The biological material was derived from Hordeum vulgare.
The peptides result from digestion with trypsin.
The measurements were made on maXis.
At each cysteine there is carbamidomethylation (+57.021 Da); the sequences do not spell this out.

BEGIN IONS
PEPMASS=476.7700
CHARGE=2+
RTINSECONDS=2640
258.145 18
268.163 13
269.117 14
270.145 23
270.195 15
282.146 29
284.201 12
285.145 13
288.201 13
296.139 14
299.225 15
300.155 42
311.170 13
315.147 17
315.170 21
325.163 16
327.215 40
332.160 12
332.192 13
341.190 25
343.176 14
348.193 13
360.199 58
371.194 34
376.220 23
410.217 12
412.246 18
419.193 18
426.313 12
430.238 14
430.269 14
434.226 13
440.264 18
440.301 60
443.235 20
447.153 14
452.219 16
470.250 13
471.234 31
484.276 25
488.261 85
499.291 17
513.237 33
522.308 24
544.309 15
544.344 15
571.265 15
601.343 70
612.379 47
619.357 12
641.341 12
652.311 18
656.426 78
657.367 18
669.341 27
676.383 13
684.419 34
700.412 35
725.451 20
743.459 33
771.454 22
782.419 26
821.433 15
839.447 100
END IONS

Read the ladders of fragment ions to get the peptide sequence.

The precursor appears at m/z 476.7700 with charge 2+; its neutral mass is 951.525 Da.

y series, read from the C-terminus, starting from water plus a proton (19.018):
y2 269.117: +250.099 = a gap that could be S + Y
y4 513.237: +244.120 = a gap that could be F + P, or L/I + M
y5 669.341: +156.104 = R
y6 782.419: +113.078 = L/I
y7 839.447: +57.028 = G
Mass difference, last y ion to MH+: 113.09 = L/I

b series read N-terminus first; origin at a proton (1.007):
b(n) 284.201: +283.194 = a gap that this step does not resolve
b(n) 440.301: +156.100 = R
b(n) 684.419: +244.118 = a gap that could be F + P, or L/I + M
b(n) 771.454: +87.035 = S
Last b ion to whole peptide (MH+, less water): 163.07 = Y

The steps fix LGLR[244.118]SY, where a mass stands for residues that they leave open. L stands for leucine or isoleucine, which have the same mass.

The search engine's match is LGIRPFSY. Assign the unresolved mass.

244.118 Da is PF, whose residues add up to 244.121.
Peptide mass: 951.518 Da (calculated).

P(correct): 99%
Fragment ions: 269.117 (y2); 513.237 (y4); 669.341 (y5); 782.419 (y6); 839.447 (y7); 284.201 (b3); 440.301 (b4); 684.419 (b6); 771.454 (b7); 652.311 (y5-NH3); 821.433 (y7-H2O); 656.426 (a6); 743.459 (a7); 327.215 (int. GIR); 332.160 (int. PFS)